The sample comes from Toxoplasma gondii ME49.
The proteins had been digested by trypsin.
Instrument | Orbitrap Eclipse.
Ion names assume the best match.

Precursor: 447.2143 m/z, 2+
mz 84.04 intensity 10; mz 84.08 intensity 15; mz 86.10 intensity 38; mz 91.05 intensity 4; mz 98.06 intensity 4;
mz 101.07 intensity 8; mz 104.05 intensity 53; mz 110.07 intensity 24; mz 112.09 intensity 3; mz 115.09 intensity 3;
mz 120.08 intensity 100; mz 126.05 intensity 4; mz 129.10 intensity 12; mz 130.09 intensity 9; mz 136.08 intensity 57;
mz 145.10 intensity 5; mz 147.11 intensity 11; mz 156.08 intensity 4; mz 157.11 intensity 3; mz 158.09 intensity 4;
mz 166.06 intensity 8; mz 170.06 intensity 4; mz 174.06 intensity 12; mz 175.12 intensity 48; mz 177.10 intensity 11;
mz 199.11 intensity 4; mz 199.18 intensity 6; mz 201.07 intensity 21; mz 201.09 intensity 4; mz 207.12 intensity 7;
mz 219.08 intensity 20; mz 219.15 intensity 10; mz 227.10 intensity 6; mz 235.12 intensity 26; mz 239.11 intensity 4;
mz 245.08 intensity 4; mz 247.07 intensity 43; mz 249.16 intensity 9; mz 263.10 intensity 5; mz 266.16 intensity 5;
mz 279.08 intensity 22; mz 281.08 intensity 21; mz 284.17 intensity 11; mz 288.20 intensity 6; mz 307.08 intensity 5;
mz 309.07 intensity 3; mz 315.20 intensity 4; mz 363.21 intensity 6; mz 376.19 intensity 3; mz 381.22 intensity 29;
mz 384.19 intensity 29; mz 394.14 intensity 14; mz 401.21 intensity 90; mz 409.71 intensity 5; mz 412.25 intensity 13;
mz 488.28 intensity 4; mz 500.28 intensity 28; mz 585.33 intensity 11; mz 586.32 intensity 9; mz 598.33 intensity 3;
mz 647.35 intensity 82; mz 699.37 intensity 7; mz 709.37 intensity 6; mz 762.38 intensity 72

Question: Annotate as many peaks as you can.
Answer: {"y1 +R": 175.12, "y3 +PE": 401.21, "y4 +V": 500.28, "y5 +F": 647.35, "y6 +D": 762.38, "b2 +MD": 247.07, "b3 +F": 394.14, "y1-H2O": 157.11, "y1-NH3": 158.09, "y3-NH3": 384.19, "a2": 219.08, "int PE-CO": 199.11, "int PE": 227.10, "int DF": 263.10, "Imm-E-H2O": 84.04, "Imm-M": 104.05, "Imm-R-NH3": 112.09, "Imm-F": 120.08}

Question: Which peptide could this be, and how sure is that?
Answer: MDFVPER
Certainty: 0.99